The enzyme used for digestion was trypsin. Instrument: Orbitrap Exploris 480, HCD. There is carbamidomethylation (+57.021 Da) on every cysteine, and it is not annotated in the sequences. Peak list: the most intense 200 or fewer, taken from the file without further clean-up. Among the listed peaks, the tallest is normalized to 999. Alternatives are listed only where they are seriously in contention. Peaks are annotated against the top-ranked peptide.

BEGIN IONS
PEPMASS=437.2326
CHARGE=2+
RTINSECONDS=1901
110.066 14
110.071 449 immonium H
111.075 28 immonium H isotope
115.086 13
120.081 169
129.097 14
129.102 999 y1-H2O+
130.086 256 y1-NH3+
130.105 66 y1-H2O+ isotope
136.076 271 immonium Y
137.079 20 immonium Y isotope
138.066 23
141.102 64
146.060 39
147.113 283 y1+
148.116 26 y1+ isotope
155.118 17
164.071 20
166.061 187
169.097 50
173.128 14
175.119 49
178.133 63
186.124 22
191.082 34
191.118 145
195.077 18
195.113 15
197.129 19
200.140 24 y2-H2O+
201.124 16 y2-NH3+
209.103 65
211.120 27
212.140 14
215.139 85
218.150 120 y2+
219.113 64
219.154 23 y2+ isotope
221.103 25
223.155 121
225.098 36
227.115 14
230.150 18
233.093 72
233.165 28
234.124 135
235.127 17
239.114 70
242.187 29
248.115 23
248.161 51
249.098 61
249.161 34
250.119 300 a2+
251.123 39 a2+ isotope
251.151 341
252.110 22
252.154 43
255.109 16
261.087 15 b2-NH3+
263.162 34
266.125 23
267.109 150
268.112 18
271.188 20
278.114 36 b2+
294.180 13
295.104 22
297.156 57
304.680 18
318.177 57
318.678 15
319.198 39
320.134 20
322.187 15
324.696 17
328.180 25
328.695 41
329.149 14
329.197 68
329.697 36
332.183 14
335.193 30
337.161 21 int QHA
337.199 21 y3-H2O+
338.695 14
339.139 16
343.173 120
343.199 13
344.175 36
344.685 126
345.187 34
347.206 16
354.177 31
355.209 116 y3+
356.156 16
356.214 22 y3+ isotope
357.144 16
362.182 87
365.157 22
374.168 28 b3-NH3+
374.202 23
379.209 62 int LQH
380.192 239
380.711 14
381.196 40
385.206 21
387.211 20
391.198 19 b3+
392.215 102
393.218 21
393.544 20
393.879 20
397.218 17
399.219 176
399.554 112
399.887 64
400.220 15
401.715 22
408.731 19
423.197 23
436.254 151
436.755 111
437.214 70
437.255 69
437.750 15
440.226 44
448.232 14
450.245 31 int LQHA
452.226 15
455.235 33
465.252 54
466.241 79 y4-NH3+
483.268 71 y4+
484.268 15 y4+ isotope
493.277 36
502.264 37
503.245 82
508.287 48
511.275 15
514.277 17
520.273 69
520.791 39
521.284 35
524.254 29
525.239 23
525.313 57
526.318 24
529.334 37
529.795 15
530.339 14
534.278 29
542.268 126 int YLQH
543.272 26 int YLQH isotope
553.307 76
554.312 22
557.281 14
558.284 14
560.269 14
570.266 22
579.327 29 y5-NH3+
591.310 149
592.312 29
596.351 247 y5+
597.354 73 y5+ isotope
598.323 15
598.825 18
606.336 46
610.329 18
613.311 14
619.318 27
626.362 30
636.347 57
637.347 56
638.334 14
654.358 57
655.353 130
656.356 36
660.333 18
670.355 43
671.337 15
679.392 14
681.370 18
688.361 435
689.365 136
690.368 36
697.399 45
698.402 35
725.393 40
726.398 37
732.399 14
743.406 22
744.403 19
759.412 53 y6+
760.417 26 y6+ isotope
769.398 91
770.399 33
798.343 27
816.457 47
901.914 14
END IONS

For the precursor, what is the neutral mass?
872.451 Da; that is (m/z − 1.00728) times 2.

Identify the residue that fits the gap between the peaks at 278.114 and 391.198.
It works out to 113.084, which fits leucine or isoleucine (L/I) (residue mass 113.084).

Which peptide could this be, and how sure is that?
- NYLQHAK - 0.99
Apparently also in the isolation window: LHELKPAQGSTK (3+, m/z 436.91): y2+ 248.161, b2+ 251.151, y3+ 335.193, b3+ 380.192, y4+ 392.215, b4+ 493.277, y5+ 520.273, y6+ 591.310, y7+ 688.361, y8+ 816.457